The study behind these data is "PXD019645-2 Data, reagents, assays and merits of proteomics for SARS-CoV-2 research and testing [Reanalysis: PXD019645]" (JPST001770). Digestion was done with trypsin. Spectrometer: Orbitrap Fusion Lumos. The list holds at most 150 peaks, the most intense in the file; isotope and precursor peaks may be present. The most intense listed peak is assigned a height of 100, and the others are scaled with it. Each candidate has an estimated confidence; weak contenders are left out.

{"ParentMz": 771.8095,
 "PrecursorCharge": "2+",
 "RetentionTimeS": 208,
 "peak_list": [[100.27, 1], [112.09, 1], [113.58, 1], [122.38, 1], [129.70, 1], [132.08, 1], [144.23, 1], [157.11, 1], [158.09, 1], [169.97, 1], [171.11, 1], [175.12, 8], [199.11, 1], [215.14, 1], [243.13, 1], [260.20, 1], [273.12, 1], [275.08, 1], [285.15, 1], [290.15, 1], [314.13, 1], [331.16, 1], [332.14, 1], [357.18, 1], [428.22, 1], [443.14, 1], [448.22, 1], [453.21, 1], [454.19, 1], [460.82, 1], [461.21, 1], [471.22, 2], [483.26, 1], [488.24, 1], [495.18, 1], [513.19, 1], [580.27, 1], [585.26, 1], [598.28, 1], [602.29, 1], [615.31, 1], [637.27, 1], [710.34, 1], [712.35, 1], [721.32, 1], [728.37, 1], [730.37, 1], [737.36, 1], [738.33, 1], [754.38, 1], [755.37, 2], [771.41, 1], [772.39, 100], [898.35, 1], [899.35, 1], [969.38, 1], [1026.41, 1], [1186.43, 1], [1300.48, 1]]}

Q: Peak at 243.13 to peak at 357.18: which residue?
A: gap=114.05; residue=asparagine (N); residue mass=114.04

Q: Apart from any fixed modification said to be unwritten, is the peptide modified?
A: Yes, carbamidomethylation on C4, carbamidomethylation on C7 and carbamidomethylation on C10.

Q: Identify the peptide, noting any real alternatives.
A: LENC[Carbamidomethyl]GAC[Carbamidomethyl]TSC[Carbamidomethyl]TNR
Assignment confidence: 0.99
Other possibilities: n/a

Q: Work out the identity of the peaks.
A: 112.09 (imm R-NH3) | 157.11 (y1-H2O) | 158.09 (y1-NH3) | 175.12 (y1) | 215.14 (a2) | 243.13 (b2) | 275.08 (int(NC[Carbamidomethyl])) | 357.18 (b3) | 637.27 (y5) | 738.33 (y6) | 898.35 (y7) | 969.38 (y8) | 1026.41 (y9) | 1186.43 (y10) | 1300.48 (y11)

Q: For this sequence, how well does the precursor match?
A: Theory gives m/z 771.8083; the error is then +1.5 ppm.

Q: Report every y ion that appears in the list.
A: y1, y5, y6, y7, y8, y9, y10 and y11.